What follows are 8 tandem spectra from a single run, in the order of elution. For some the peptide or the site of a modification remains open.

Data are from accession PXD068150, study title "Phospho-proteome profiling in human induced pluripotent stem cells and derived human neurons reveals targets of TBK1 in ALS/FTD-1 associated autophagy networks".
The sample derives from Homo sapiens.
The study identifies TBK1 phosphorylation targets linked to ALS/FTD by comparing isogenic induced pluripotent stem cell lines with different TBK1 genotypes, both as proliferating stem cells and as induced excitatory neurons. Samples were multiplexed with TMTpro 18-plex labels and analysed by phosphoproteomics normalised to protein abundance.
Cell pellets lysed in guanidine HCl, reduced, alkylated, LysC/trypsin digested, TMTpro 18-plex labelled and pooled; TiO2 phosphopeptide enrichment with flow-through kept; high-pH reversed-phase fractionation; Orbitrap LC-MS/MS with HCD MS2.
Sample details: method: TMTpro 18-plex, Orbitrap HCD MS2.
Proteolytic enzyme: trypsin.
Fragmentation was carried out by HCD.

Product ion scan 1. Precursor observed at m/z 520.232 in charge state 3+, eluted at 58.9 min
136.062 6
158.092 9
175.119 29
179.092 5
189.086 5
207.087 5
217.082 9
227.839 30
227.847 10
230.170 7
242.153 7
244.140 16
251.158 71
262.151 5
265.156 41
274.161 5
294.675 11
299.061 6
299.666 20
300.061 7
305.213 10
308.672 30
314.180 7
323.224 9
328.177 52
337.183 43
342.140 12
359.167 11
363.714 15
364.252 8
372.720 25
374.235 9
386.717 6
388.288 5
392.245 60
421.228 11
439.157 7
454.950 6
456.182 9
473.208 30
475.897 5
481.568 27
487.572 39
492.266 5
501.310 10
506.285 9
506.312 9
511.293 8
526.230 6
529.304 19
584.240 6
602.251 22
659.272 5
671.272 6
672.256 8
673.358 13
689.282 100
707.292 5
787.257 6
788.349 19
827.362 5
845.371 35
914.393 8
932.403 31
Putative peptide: (tmtpro)-SHSGVSENDS(ph)R
Assignment confidence: 99%
Ion assignments: 158.092 is y1-NH3, 175.119 is y1, 189.086 is SE-CO internal, 217.082 is SE internal, 244.140 is y2-H3PO4, 265.156 is b2^2, 299.666 is b3-H2O^2, 305.213 is whole tag, 308.672 is b3^2, 328.177 is b4-H2O^2, 337.183 is b4^2, 359.167 is y3-H3PO4, 364.252 is a1, 386.717 is b5^2, 392.245 is b1, 421.228 is b6-H2O^2, 473.208 is y4-H3PO4, 487.572 is parent-H3PO4^3, 501.310 is a2, 511.293 is b2-H2O, 529.304 is b2, 602.251 is y5-H3PO4, 673.358 is b4, 689.282 is y6-H3PO4, 787.257 is y6, 788.349 is y7-H3PO4, 845.371 is y8-H3PO4, 932.403 is y9-H3PO4

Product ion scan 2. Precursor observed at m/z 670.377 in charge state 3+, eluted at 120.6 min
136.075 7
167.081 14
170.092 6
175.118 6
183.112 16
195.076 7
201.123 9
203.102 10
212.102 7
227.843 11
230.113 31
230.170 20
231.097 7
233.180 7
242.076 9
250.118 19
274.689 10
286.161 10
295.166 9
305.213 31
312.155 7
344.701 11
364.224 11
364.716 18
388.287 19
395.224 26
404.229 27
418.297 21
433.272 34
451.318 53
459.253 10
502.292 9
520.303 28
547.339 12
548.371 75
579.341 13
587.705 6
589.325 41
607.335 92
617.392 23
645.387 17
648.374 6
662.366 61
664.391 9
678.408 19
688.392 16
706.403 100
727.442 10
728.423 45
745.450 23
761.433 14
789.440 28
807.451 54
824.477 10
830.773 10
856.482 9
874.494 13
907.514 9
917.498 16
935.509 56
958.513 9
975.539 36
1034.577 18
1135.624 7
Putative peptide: (tmtpro)-QSSVTQVTEQS(-h2o)PK(tmtpro)
Assignment confidence: 90%
Ion assignments: 167.081 is S(-h2o)P internal, 183.112 is VT-H2O internal, 201.123 is VT internal, 203.102 is TE-CO internal, 212.102 is TQ-H2O internal, 230.113 is TQ internal, 231.097 is TE internal, 274.689 is y2^2, 305.213 is whole tag, 364.224 is y4-H2O^2, 364.716 is y4-NH3^2, 433.272 is b1, 451.318 is y1, 502.292 is b2-H2O, 520.303 is b2, 548.371 is y2, 579.341 is a3, 589.325 is b3-H2O, 607.335 is b3, 617.392 is y3, 678.408 is a4, 688.392 is b4-H2O, 706.403 is b4, 727.442 is y4-H2O, 728.423 is y4-NH3, 745.450 is y4, 789.440 is b5-H2O, 807.451 is b5, 856.482 is y5-H2O, 874.494 is y5, 907.514 is a6, 917.498 is b6-H2O, 935.509 is b6, 958.513 is y6-NH3, 975.539 is y6, 1034.577 is b7, 1135.624 is b8

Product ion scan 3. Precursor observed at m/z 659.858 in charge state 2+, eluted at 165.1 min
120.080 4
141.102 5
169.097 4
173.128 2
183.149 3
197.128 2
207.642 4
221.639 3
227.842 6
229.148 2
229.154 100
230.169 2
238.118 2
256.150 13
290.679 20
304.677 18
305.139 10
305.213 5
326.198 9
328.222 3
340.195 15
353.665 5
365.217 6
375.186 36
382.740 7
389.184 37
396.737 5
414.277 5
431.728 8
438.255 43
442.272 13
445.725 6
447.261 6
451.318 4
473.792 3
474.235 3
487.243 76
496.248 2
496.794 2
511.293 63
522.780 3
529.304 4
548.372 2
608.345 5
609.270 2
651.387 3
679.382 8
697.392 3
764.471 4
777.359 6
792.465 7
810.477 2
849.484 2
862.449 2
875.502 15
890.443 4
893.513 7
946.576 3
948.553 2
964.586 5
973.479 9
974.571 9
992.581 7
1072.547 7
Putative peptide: (tmtpro)-HS(ph)PALTVPL
Assignment confidence: 99%
Ion assignments: 141.102 is PA-CO internal, 169.097 is PA internal, 197.128 is VP internal, 229.154 is y2, 305.213 is whole tag, 328.222 is y3, 340.195 is b4-H3PO4^2, 389.184 is b4^2, 396.737 is b5-H3PO4^2, 414.277 is a1, 442.272 is b1, 445.725 is b5^2, 447.261 is b6-H3PO4^2, 487.243 is b6-H2O^2, 496.248 is b6^2, 496.794 is b7-H3PO4^2, 511.293 is b2-H3PO4, 608.345 is b3-H3PO4, 609.270 is b2, 679.382 is b4-H3PO4, 777.359 is b4, 792.465 is b5-H3PO4, 862.449 is a5, 890.443 is b5, 893.513 is b6-H3PO4, 973.479 is b6-H2O, 992.581 is b7-H3PO4, 1072.547 is b7-H2O

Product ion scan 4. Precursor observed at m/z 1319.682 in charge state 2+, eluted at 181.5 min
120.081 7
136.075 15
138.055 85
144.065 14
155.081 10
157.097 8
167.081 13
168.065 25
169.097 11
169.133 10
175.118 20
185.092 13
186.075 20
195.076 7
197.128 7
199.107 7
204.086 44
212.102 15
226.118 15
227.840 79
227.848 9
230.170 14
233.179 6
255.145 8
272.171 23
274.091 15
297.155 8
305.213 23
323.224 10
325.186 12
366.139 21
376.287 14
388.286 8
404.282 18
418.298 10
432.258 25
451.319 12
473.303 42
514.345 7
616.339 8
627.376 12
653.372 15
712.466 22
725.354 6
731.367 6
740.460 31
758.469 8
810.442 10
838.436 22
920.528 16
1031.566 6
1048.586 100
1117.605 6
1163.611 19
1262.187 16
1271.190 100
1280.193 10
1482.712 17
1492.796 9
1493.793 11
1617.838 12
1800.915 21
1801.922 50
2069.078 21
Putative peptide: (tmtpro)-VS(ph)PGLPSPNLEN(deam)GAPAVGPVQPR
Assignment confidence: 90%
Ion assignments: 175.118 is y1, 226.118 is GAP internal, 255.145 is y2-NH3, 272.171 is y2, 297.155 is GAPA internal, 305.213 is whole tag, 325.186 is PNL internal, 376.287 is a1, 404.282 is b1, 473.303 is b2-H3PO4, 627.376 is b4-H3PO4, 653.372 is y6, 725.354 is b4, 740.460 is b5-H3PO4, 810.442 is a5, 838.436 is b5, 920.528 is y9, 1031.566 is y11-NH3, 1048.586 is y11, 1163.611 is y12, 1492.796 is b12-H3PO4, 1493.793 is b12-H3PO4 M+1, 1800.915 is y18

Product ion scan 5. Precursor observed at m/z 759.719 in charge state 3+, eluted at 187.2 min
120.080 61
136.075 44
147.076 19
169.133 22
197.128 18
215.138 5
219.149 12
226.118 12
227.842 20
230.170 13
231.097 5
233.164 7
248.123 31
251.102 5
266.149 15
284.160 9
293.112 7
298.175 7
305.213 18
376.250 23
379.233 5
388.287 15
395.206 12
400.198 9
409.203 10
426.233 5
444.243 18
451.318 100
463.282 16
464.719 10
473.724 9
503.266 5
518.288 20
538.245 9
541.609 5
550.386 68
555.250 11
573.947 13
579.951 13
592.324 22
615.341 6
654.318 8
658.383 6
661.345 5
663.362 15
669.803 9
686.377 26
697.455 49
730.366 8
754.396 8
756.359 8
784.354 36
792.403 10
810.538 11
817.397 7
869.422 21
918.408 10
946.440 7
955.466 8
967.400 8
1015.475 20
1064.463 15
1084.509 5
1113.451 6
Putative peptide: (tmtpro)-SGS(ph)PAPQSNQVPVSLPVTQ
Assignment confidence: 90%
Ion assignments: 147.076 is y1, 231.097 is y2-NH3, 248.123 is y2, 305.213 is whole tag, 426.233 is y4-H2O, 444.243 is y4, 518.288 is b3-H3PO4, 615.341 is b4-H3PO4, 686.377 is b5-H3PO4, 756.359 is a5, 784.354 is b5

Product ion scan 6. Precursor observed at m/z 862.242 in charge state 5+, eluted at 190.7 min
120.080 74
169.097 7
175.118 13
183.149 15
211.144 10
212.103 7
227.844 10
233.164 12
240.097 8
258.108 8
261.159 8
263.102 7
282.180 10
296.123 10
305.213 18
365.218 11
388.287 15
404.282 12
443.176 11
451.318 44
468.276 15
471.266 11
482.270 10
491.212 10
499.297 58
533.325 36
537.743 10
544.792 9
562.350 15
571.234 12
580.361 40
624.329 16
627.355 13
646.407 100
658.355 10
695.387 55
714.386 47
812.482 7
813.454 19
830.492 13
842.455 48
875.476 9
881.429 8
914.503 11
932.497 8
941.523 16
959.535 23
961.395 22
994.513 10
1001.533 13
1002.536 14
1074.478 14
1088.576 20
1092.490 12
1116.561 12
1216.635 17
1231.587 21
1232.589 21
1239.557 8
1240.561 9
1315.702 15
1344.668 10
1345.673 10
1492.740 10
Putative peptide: (tmtpro)-VELPSEEQVSGSQGPSEEK(tmtpro)PAPLAT(ph)EVFDEK(tmtpro) selected as M+1
Assignment confidence: 45%
Alternative assignments: (tmtpro)-VELPSEEQVSGS(ph)QGPSEEK(tmtpro)PAPLATEVFDEK(tmtpro) selected as M+1 - 20%; (tmtpro)-VELPSEEQVSGSQGPS(ph)EEK(tmtpro)PAPLATEVFDEK(tmtpro) selected as M+1 - 15%; (tmtpro)-VELPSEEQVS(ph)GSQGPSEEK(tmtpro)PAPLATEVFDEK(tmtpro) selected as M+1 - 10%
Ion assignments under the best match: 120.080 is imm(F), 169.097 is PA internal, 183.149 is LP-CO internal, 211.144 is LP internal, 240.097 is EQ-H2O internal, 258.108 is EQ internal, 263.102 is FD internal, 282.180 is APL internal, 305.213 is whole tag, 404.282 is b1, 443.176 is PSEE internal, 451.318 is y1, 471.266 is y5^2, 491.212 is EVFD internal, 533.325 is b2, 562.350 is y2-H2O, 571.234 is PSEEQ internal, 580.361 is y2, 646.407 is b3, 695.387 is y3, 812.482 is b5-H2O, 830.492 is b5, 842.455 is y4, 875.476 is PSEEK(tmtpro) internal, 941.523 is y5, 959.535 is b6, 1088.576 is b7, 1116.561 is y25^3, 1216.635 is b8, 1315.702 is b9

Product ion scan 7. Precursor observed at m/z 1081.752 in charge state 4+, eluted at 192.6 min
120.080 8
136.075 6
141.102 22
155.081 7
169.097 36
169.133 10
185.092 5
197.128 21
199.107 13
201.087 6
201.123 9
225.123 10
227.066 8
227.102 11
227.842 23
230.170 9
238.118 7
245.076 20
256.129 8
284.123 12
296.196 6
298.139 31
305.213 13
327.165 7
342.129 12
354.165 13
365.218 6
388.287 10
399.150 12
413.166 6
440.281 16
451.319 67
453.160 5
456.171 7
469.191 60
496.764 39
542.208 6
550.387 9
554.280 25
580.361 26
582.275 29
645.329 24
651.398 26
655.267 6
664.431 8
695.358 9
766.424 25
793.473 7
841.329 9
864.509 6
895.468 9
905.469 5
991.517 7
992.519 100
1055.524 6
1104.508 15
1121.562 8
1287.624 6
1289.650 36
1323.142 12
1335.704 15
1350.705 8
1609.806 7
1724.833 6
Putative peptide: (tmtpro)-Q(-nh3)LEDILSTYC(cam)VDNNQGGPGEDGAQGEPAEPEDAEK(tmtpro)
Assignment confidence: 25%
Ion assignments: 136.075 is imm(Y), 284.123 is PGE internal, 298.139 is EPA internal, 305.213 is whole tag, 342.129 is PED internal, 399.150 is PGED internal, 413.166 is PEDA internal, 451.319 is y1, 456.171 is PGEDG internal, 496.764 is y6^2, 542.208 is PEDAE internal, 580.361 is y2, 645.329 is y9^2, 651.398 is y3, 766.424 is y4, 895.468 is y5, 992.519 is y6, 1121.562 is y7, 1289.650 is y9, 1350.705 is b9, 1609.806 is b11, 1724.833 is b12

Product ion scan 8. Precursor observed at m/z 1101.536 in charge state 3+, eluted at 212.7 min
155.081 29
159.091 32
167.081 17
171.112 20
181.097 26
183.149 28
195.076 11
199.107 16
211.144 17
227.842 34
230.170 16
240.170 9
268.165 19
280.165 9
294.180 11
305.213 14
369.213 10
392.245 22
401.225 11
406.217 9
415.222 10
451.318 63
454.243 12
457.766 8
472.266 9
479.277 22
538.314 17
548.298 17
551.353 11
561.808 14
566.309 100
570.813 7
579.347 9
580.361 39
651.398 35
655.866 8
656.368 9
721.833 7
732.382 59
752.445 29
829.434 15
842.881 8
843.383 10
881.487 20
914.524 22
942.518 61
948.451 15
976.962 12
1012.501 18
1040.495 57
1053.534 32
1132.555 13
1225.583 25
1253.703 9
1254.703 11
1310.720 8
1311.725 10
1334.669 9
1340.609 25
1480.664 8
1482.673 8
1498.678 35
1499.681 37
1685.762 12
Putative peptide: (tmtpro)-SSSPS(ph)PLPTLGPLWGTNGDGDETAEK(tmtpro) selected as M+1
Assignment confidence: 75%
Alternative assignments: (tmtpro)-SSSPSPLPT(ph)LGPLWGTN(deam)GDGDETAEK(tmtpro) - 15%
Ion assignments under the best match: 155.081 is GP internal, 159.091 is imm(W), 171.112 is LG internal, 181.097 is PT-H2O internal, 183.149 is PL-CO internal, 199.107 is PT internal, 211.144 is PL internal, 268.165 is LGP internal, 305.213 is whole tag, 369.213 is PTLG internal, 392.245 is b1, 451.318 is y1, 454.243 is GPLW internal, 479.277 is b2, 538.314 is a3, 548.298 is b3-H2O, 566.309 is b3, 579.347 is PLPTLG internal, 580.361 is y2, 651.398 is y3, 732.382 is b5-H3PO4, 752.445 is y4, 829.434 is b6-H3PO4, 881.487 is y5, 942.518 is b7-H3PO4, 1012.501 is a7, 1040.495 is b7, 1053.534 is y7, 1225.583 is y9, 1253.703 is b10-H3PO4, 1254.703 is b10-H3PO4 M+1, 1310.720 is b11-H3PO4, 1311.725 is b11-H3PO4 M+1, 1480.664 is y12-NH3